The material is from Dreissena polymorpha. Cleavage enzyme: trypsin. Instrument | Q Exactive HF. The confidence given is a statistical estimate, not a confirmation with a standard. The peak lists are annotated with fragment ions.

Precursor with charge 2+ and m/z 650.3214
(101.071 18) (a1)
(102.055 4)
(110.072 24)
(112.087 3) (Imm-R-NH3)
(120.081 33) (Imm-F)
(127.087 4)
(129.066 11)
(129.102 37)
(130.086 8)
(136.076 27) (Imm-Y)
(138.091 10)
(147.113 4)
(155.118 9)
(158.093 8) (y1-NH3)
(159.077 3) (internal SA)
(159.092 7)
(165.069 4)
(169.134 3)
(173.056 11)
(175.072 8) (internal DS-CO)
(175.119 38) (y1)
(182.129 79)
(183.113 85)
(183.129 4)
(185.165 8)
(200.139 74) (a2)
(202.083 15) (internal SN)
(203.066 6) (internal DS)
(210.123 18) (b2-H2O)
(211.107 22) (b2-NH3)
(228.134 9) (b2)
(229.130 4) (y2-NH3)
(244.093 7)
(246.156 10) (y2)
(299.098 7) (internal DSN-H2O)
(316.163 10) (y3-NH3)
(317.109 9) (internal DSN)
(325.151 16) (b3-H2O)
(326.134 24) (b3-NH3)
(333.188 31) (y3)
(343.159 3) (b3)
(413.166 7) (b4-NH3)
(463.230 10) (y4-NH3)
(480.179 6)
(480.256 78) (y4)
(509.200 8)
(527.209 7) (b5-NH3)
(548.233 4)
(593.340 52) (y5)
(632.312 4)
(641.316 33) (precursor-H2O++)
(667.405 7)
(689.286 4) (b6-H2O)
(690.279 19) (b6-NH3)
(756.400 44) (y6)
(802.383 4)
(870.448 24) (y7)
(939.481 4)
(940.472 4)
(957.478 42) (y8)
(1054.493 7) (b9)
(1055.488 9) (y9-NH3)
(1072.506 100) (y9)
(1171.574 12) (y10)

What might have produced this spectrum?
1. QVDSNYIFSAR [99%]